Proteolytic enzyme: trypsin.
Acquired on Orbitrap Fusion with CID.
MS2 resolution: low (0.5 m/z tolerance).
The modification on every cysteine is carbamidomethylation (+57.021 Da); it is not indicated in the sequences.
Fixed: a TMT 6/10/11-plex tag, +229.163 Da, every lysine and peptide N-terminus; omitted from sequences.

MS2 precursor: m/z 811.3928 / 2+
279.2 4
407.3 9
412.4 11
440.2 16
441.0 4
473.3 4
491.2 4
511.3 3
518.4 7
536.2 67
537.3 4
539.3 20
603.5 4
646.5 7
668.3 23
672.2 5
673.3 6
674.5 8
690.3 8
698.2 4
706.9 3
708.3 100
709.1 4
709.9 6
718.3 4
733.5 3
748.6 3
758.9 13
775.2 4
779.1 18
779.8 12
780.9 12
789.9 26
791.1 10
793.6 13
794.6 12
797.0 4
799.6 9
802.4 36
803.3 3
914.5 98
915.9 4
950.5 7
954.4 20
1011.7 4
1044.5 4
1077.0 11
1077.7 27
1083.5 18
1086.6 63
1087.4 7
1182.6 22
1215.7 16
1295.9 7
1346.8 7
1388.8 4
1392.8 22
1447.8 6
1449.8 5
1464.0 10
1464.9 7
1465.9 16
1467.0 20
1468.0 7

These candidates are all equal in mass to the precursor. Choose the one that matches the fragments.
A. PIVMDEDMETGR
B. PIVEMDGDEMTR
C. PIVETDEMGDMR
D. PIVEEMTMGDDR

Answer: B

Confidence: 99%
Fragment assignments:
407.3  y3
536.2  y4
708.3  y6
954.4  y8
1083.5  y9
1182.6  y10
440.2  b2
539.3  b3
668.3  b4
799.6  b5
914.5  b6
1086.6  b8
1215.7  b9
1346.8  b10
1447.8  b11
518.4  y4-18
690.3  y6-18
511.3  a3
412.4  a2 or y7^2
802.4  prec-18^2
441.0  b2 13C
537.3  y4 13C
709.1  y6 13C
1087.4  b8 13C